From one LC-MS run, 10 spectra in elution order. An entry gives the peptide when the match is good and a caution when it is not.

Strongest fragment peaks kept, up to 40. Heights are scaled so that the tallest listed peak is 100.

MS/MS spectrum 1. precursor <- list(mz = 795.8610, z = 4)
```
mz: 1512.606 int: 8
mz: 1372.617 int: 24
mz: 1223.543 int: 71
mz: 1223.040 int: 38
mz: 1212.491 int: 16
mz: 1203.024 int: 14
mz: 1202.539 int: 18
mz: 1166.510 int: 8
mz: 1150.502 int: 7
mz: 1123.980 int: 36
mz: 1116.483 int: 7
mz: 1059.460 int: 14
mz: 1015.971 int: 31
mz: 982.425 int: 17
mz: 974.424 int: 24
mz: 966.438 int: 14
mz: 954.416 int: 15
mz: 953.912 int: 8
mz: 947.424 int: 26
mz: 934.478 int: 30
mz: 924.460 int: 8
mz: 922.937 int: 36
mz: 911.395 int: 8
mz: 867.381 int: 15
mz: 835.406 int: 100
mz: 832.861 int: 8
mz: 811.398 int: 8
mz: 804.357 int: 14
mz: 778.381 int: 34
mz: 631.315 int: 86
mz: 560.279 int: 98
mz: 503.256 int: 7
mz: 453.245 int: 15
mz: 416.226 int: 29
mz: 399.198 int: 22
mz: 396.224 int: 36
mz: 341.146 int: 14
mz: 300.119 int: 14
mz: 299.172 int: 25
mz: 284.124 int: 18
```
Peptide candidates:
#1 GPEGPP(ox)GKP(ox)GEDGEP(ox)GRNGNP(ox)GEVGFAGSP(ox)GAR | 0.35
Fragment matches:
416.23 → y4
503.26 → y5 +S
560.28 → y6 +G
631.32 → y7 +A
778.38 → y8 +F
835.41 → y9 +G
934.48 → y10 +V
922.94 → y19²⁺
1015.97 → y21²⁺ +GE
1166.51 → y24²⁺ +GED
1223.04 → y25²⁺ +P(ox)
947.42 → y29³⁺
966.44 → y30³⁺ +G
284.12 → b3 +GPE
341.15 → b4 +G
1150.50 → b12
974.42 → b20²⁺
1059.46 → b22²⁺ +P(ox)G
1123.98 → b23²⁺ +E
399.20 → y4-NH3
299.17 → internal P(ox)GK
300.12 → internal P(ox)GE
396.22 → internal PP(ox)GK
1223.54 → y25²⁺ isotope

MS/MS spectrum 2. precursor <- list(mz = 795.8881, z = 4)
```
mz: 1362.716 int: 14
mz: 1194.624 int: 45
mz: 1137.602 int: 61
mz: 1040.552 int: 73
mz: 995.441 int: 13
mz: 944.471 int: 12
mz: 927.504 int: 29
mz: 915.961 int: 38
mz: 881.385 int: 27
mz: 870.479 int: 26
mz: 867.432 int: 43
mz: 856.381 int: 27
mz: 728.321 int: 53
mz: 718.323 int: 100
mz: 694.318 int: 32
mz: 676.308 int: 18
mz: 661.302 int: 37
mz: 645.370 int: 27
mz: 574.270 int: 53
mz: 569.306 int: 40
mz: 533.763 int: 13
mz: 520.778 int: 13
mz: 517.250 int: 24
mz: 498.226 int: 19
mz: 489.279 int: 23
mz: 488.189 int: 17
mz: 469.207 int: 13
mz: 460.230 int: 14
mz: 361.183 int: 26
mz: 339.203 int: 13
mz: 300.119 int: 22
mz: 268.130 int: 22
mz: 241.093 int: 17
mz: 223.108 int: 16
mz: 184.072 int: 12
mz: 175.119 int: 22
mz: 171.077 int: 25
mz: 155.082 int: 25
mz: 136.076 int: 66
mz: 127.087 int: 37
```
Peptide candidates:
#1 GAP(ox)GEKGEGGPP(ox)GVAGPP(ox)GGSGPAGPP(ox)GPQGVKGER | 0.35
Fragment matches:
175.12 → y1 +R
361.18 → y3 +GE
489.28 → y4 +K
645.37 → y6 +GV
870.48 → y8 +PQ
927.50 → y9 +G
1040.55 → y10 +P(ox)
520.78 → y10²⁺
1137.60 → y11 +P
569.31 → y11²⁺
1194.62 → y12 +G
1362.72 → y14 +PA
867.43 → y19²⁺
915.96 → y20²⁺ +P
944.47 → y21²⁺ +G
856.38 → b10
127.09 → internal GP-CO
155.08 → internal GP
171.08 → internal P(ox)G
268.13 → internal GPP(ox)
300.12 → internal P(ox)GE
469.21 → internal PP(ox)GGSG

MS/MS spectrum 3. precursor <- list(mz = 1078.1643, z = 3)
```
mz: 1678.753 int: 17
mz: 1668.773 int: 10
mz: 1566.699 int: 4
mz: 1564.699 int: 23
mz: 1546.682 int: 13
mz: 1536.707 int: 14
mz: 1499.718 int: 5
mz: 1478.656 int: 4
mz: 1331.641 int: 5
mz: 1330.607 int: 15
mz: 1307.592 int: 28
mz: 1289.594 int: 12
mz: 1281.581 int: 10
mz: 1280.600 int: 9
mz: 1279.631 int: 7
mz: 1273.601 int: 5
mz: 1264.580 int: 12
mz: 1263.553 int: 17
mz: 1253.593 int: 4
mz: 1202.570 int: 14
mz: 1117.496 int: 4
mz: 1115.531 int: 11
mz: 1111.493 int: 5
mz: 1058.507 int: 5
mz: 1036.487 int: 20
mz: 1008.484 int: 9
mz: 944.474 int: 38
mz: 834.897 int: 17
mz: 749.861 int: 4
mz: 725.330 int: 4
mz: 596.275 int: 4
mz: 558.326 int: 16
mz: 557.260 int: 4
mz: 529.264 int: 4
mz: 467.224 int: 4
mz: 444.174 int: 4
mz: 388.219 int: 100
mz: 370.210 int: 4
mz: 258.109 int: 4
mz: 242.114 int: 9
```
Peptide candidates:
#1 GPEGAQGPRGEP(ox)GTP(ox)GSP(ox)GPAGASGNP(ox)GTDGIP(ox)GAK | 0.35
Fragment matches:
388.22 → y4
558.33 → y6 +GI
944.47 → y10
1058.51 → y11 +N
1115.53 → y12 +G
1202.57 → y13 +S
1273.60 → y14 +A
1330.61 → y15 +G
749.86 → y17²⁺ +PA
1668.77 → y19 +P(ox)G
834.90 → y19²⁺
1036.49 → b11
1307.59 → b14 +P(ox)GT
1564.70 → b17 +P(ox)GS
370.21 → y4-H2O
1289.59 → b14-H2O
1546.68 → b17-H2O
1008.48 → a11
1536.71 → a17
242.11 → internal P(ox)GA
258.11 → internal EGA
444.17 → internal P(ox)GTDG
467.22 → internal P(ox)GPAGA
557.26 → internal P(ox)GTDGI

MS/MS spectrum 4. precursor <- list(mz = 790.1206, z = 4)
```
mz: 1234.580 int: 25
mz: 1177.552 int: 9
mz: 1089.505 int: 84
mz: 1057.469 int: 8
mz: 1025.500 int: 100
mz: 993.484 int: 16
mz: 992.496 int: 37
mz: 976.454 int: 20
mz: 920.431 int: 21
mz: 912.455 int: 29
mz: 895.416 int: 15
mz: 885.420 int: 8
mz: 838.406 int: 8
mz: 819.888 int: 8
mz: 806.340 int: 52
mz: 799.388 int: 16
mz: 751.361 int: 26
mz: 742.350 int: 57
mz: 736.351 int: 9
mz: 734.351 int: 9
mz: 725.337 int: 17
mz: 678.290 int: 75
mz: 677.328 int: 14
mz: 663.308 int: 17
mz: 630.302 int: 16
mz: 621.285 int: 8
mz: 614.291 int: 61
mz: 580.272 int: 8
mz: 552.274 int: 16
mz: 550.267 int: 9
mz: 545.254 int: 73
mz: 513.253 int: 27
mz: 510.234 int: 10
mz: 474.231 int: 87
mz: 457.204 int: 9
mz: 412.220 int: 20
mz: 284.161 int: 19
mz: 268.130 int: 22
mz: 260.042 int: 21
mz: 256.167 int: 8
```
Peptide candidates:
#1 GGAGPP(ox)GPEGGKGAAGPP(ox)GP(ox)PGAAGTP(ox)GLQGM(ox)P(ox)GER | 0.15
#2 GGAGPP(ox)GPEGGKGAAGP(ox)PGPP(ox)GAAGTP(ox)GLQGM(ox)P(ox)GER | 0.15
Fragment matches under the best match:
474.23 → y4
678.29 → y6 +GM(ox)
806.34 → y7 +Q
976.45 → y9 +GL
1089.51 → y10 +P(ox)
545.25 → y10²⁺
510.23 → b7
1177.55 → b15
1234.58 → b16 +G
751.36 → b19²⁺ +PP(ox)G
920.43 → b23²⁺
457.20 → y4-NH3
614.29 → y6-CH4SO
912.46 → y9-CH4SO
1025.50 → y10-CH4SO
513.25 → y10-CH4SO²⁺
819.89 → y17-H2O²⁺
580.27 → b15-H2O²⁺
742.35 → b19-H2O²⁺
268.13 → internal GPP(ox)
284.16 → internal P(ox)GL
412.22 → internal P(ox)GLQ

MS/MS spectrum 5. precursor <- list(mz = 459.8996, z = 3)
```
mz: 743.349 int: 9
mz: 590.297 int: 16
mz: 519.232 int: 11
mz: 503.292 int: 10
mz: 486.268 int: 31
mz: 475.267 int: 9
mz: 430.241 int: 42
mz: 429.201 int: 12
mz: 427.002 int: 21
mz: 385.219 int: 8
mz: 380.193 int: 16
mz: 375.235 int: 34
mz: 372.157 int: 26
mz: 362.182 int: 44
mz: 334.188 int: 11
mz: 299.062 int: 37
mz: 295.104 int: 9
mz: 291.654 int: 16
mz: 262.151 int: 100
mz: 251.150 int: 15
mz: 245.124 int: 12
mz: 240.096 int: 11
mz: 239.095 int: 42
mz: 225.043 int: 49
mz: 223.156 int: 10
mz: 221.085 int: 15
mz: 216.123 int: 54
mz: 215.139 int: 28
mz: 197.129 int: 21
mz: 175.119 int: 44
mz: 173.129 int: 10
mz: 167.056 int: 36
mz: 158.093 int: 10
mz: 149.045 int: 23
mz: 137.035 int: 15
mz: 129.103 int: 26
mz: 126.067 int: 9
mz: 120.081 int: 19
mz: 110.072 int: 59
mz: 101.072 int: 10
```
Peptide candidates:
#1 ELHLDH(ox)NQISR | 0.75
Fragment matches:
175.12 → y1 +R
262.15 → y2 +S
375.24 → y3 +I
503.29 → y4 +Q
380.19 → b3 +ELH
158.09 → y1-NH3
245.12 → y2-NH3
486.27 → y4-NH3
362.18 → b3-H2O
475.27 → b4-H2O
590.30 → b5-H2O
743.35 → b6-H2O
429.20 → b7-H2O²⁺
215.14 → a2
223.16 → internal LH-CO
251.15 → internal LH
519.23 → internal HLDH(ox)
101.07 → imm Q
110.07 → imm H

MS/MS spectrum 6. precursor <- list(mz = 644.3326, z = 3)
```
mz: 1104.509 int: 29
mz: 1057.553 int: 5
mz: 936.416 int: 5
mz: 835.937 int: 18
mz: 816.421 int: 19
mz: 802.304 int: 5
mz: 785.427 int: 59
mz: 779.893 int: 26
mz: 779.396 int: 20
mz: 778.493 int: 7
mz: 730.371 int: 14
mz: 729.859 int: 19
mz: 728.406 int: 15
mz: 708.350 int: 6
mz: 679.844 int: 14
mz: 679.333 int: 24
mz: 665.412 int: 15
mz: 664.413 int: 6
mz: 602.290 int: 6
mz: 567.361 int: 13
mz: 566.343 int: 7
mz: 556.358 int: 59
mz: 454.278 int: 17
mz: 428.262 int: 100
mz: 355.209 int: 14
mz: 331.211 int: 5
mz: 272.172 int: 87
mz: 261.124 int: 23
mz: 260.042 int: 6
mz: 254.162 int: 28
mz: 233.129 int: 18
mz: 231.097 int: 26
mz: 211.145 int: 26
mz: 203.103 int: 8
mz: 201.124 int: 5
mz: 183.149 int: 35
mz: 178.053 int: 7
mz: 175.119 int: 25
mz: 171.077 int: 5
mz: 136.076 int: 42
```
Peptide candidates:
#1 YPIVTPRPAC(triox)GGDKPGVR | 0.90
Organism: Homo sapiens; Residues the ladder does not order: Y1-P2, P6-R7, P8-A9, G12-D13, G16-V17
Fragment matches:
175.12 → y1 +R
331.21 → y3 +GV
428.26 → y4 +P
556.36 → y5 +K
728.41 → y7 +GD
785.43 → y8 +G
936.42 → y9 +C(triox)
1104.51 → y11 +PA
679.33 → y13²⁺ +PR
729.86 → y14²⁺ +T
779.40 → y15²⁺ +V
835.94 → y16²⁺ +I
261.12 → b2 +YP
602.29 → b11²⁺
233.13 → a2
183.15 → internal PI-CO
201.12 → internal VT
211.15 → internal PI
254.16 → internal PR
355.21 → internal TPR
454.28 → internal VTPR
664.41 → internal PIVTPR
136.08 → imm Y
779.89 → y15²⁺ isotope

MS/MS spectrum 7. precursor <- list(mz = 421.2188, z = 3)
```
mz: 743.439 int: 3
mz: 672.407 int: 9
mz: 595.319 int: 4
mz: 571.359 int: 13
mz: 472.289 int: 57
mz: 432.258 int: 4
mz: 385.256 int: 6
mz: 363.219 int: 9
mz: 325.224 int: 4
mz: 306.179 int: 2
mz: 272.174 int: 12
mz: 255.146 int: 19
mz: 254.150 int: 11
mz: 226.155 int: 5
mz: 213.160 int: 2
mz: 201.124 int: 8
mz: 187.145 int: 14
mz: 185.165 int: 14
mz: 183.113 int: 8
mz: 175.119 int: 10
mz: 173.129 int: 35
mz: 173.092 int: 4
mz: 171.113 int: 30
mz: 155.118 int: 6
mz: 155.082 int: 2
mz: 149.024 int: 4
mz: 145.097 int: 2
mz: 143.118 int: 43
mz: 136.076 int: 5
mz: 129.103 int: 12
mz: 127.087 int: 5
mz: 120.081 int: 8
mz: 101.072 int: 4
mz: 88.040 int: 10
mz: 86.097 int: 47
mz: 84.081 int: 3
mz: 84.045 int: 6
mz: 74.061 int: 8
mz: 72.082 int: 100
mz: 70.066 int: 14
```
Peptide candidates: unknown

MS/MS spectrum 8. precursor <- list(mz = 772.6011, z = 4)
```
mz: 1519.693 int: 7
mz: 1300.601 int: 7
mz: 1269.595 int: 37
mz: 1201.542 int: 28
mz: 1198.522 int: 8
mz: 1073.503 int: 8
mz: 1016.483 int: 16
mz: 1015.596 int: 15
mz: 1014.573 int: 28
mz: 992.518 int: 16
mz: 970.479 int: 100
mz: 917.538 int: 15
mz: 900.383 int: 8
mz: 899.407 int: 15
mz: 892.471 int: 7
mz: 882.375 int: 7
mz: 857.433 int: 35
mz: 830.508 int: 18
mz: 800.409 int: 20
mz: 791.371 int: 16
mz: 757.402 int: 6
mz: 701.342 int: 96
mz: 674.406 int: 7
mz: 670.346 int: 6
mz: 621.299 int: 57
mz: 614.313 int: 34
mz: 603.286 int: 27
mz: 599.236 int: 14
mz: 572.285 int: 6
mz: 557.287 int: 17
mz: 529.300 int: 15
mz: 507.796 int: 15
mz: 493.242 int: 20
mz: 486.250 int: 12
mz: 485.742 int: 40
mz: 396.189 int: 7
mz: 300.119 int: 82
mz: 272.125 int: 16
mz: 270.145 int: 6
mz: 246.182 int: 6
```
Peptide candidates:
#1 GPP(ox)GPAGAP(ox)GPQGFQGNP(ox)GEP(ox)GEP(ox)GVSGPMGPR | 0.35
Fragment matches:
557.29 → y5
614.31 → y6 +G
701.34 → y7 +S
800.41 → y8 +V
857.43 → y9 +G
970.48 → y10 +P(ox)
485.74 → y10²⁺
1269.60 → y13 +P(ox)GE
493.24 → b6
621.30 → b8 +GA
791.37 → b10 +P(ox)G
1016.48 → b12 +PQ
1073.50 → b13 +G
1519.69 → b17
603.29 → b8-H2O
270.15 → internal P(ox)GV
300.12 → internal P(ox)GE
396.19 → internal P(ox)GPQ
599.24 → internal P(ox)GEP(ox)GE

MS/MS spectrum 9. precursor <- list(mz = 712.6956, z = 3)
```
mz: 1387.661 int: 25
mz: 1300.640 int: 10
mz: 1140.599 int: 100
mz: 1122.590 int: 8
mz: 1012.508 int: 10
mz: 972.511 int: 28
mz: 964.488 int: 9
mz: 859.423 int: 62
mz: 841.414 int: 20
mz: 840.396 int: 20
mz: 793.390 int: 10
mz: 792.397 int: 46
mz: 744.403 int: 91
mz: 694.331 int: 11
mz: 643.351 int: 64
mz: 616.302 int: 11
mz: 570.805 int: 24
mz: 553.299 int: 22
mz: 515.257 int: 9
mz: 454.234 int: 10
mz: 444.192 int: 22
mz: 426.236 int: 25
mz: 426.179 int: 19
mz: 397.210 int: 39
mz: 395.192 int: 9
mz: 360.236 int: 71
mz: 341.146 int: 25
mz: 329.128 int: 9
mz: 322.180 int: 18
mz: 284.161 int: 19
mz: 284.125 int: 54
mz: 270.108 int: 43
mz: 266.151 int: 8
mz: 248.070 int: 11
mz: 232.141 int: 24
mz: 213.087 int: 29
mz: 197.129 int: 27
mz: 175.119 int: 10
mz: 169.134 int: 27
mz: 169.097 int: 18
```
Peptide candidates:
#1 VGPDALPVSC(cam)PALN(deam)TPADGRK | 0.90
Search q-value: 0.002; Organism: Homo sapiens; Residues the ladder does not order: V1-L6, P7-V8, P11-A12, P16-D18, G19-K21
Fragment matches:
360.24 → y3 +GRK
643.35 → y6 +PAD
322.18 → y6²⁺
744.40 → y7 +T
859.42 → y8 +N(deam)
972.51 → y9 +L
1140.60 → y11 +PA
570.81 → y11²⁺
1300.64 → y12 +C(cam)
1387.66 → y13 +S
694.33 → y13²⁺
792.40 → y15²⁺ +PV
553.30 → b6
841.41 → y8-H2O
1122.59 → y11-H2O
169.10 → internal PA
169.13 → internal PV-CO
197.13 → internal PV
213.09 → internal PD
248.07 → internal SC(cam)
266.15 → internal PVS-H2O
270.11 → internal GPD
284.13 → internal PDA
284.16 → internal PVS
329.13 → internal C(cam)PA
341.15 → internal GPDA
397.21 → internal PDAL
444.19 → internal PVSC(cam)

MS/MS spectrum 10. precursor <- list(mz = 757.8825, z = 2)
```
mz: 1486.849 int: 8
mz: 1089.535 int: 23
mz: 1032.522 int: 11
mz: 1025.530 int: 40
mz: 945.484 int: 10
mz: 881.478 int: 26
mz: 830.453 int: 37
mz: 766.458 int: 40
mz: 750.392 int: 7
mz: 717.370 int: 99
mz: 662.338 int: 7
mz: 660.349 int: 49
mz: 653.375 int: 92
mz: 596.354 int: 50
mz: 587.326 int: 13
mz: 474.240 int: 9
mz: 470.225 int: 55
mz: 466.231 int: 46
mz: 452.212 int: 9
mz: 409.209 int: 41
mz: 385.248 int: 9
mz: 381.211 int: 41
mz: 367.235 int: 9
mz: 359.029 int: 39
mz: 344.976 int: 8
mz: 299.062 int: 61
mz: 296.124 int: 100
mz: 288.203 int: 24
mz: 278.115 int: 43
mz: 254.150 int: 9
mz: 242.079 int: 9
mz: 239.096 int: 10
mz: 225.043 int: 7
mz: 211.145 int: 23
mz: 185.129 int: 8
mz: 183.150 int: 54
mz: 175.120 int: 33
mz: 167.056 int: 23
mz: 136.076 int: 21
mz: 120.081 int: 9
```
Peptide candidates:
#1 QSPLGSDLGPQM(ox)LR | 0.60
#2 QSPLGSDLGP(ox)QMLR | 0.35
Organism: Homo sapiens
Fragment matches under the best match:
175.12 → y1 +R
288.20 → y2 +L
660.35 → y5 +PQM(ox)
717.37 → y6 +G
830.45 → y7 +L
945.48 → y8 +D
1032.52 → y9 +S
1089.54 → y10 +G
596.35 → y5-CH4SO
653.38 → y6-CH4SO
766.46 → y7-CH4SO
296.12 → b3-NH3
409.21 → b4-NH3
466.23 → b5-NH3
470.23 → internal PLGSD

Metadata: Source organism: Homo sapiens. Sample details: material: cartilage; clinical group: osteoarthritis. Digestion was done with trypsin. The measurements used Q Exactive as the mass spectrometer and HCD for fragmentation.